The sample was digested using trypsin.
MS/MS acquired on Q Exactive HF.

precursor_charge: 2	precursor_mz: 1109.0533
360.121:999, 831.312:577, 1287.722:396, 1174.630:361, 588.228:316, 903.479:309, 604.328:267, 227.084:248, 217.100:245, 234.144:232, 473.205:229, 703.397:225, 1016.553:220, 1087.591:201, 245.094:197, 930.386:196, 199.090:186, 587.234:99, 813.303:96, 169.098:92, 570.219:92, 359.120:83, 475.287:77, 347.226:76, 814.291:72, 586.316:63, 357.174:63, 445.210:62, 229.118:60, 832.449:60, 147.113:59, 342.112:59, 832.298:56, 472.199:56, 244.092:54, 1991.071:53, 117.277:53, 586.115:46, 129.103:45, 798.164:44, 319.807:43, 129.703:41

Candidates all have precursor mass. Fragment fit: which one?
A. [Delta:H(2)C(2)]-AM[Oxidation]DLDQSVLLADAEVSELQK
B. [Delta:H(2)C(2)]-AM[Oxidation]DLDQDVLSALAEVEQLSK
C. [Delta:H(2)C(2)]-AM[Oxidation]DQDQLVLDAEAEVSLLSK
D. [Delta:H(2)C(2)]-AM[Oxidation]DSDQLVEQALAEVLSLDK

Option B, [Delta:H(2)C(2)]-AM[Oxidation]DLDQDVLSALAEVEQLSK. The counts of b and y ions that match are 9 for A, 18 for B, 5 for C and 3 for D.

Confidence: 90%
Assigned peaks:
- b_3, 360.12
- b_7, 831.31
- y_12, 1287.72
- y_11, 1174.63
- b_5, 588.23
- y_8, 903.48
- y_5, 604.33
- b_2-H2O, 227.08
- a_2, 217.10
- y_2, 234.14
- b_4, 473.21
- y_6, 703.40
- y_9, 1016.55
- y_10, 1087.59
- b_2, 245.09
- b_8, 930.39
- b_7-H2O, 813.30
- b_5-H2O, 570.22
- internal DQD, 359.12
- y_4, 475.29
- y_3, 347.23
- b_7-NH3, 814.29
- y_5-H2O, 586.32
- internal LDQ, 357.17
- a_4, 445.21
- internal DL, 229.12
- y_7, 832.45
- y_1, 147.11
- b_3-H2O, 342.11
- internal DLDQ, 472.20
- internal DQ, 244.09
- y_1-H2O, 129.10